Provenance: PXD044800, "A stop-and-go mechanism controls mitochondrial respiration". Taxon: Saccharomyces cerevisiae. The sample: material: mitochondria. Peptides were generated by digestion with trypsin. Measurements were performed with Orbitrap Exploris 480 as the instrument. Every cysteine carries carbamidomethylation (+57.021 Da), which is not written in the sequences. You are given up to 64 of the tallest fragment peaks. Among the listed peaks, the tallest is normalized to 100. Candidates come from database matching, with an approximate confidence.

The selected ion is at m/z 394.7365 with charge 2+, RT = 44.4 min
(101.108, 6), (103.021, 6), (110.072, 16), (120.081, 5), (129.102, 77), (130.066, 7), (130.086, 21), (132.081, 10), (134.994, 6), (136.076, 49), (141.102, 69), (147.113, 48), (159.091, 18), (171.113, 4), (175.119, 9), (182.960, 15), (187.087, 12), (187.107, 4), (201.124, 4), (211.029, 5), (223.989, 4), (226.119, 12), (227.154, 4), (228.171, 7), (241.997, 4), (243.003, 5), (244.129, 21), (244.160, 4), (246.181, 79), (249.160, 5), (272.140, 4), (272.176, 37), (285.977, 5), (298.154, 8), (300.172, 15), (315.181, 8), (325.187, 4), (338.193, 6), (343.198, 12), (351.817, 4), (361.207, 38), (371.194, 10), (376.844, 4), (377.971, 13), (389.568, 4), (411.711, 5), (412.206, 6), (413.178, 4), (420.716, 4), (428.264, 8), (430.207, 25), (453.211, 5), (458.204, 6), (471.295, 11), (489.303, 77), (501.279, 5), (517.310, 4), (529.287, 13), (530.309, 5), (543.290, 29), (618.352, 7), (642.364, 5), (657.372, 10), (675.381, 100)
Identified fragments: y(1) +K = 147.11, y(2) +V = 246.18, y(3) +S(fo) = 361.21, y(4) +R = 517.31, y(5) +T = 618.35, b(2) +GL = 171.11, b(4) +TR = 428.26, b(5) +S(fo) = 543.29, b(6) +V = 642.36, y(1)-H2O = 129.10, y(1)-NH3 = 130.09, y(2)-H2O = 228.17, y(3)-H2O = 343.20, immonium K = 101.11
First choice: GLTRS(fo)VK [favoured]; else LGTRS(fo)VK [outside chance]
These differ by one swap of neighbours.
Observed mass: 787.458 Da